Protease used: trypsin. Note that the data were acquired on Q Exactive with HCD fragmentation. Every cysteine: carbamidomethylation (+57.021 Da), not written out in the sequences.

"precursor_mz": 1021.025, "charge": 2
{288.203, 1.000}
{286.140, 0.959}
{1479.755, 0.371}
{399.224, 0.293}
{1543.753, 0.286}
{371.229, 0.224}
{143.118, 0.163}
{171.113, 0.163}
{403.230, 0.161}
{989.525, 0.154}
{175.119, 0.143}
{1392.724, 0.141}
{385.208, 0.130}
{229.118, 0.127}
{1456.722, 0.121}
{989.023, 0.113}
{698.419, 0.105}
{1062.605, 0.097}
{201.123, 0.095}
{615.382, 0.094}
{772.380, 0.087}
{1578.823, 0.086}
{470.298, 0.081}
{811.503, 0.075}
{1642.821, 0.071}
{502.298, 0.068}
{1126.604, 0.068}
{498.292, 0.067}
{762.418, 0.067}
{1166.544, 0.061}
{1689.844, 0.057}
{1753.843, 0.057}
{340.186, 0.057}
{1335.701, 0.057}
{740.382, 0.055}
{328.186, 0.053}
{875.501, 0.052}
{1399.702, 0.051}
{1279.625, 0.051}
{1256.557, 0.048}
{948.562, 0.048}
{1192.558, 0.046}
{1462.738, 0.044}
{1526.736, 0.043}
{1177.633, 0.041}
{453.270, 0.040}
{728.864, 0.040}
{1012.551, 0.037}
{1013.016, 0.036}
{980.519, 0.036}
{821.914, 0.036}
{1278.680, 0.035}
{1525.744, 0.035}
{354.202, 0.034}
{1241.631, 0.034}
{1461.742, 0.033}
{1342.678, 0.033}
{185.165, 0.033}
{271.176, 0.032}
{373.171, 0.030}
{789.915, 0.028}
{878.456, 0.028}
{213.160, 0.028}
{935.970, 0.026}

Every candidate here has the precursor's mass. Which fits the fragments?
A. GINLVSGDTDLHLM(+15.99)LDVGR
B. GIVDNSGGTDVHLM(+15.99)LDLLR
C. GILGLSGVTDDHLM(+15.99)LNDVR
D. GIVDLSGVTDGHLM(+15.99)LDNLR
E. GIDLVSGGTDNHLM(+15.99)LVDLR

E fits best. The b and y ions that match come to 4 for A, 7 for B, 4 for C, 12 for D and 27 for E.

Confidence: very high
Peak assignments:
a2	143.118
b2	171.113
y1	175.119
internal-LV-CO	185.165
internal-ID-CO	201.123
internal-LV	213.160
internal-ID	229.118
y2-NH3	271.176
b3	286.140
y2	288.203
internal-DLV	328.186
a4	371.229
b4	399.224
y3	403.230
a5	470.298
b5	498.292
y4	502.298
y5	615.382
y6-CH4SO	698.419
y13^2	728.864
y14-CH4SO^2	740.382
y6	762.418
y14^2	772.380
y15-CH4SO^2	789.915
y7-CH4SO	811.503
y15^2	821.914
y7	875.501
y16^2	878.456
y17^2	935.970
y8-CH4SO	948.562
precursor-CH4SO^2	989.023
precursor-CH4SO^2 isotope	989.525
y8	1012.551
y9-CH4SO	1062.605
y9	1126.604
b12	1166.544
y10-CH4SO	1177.633
y10	1241.631
y11-CH4SO	1278.680
b13	1279.625
y12-CH4SO	1335.701
y11	1342.678
y13-CH4SO	1392.724
y12	1399.702
y13	1456.722
y14-CH4SO	1479.755
y14-H2O	1525.744
y14-NH3	1526.736
y14	1543.753
y15-CH4SO	1578.823
y15	1642.821
b17-CH4SO	1689.844
b17	1753.843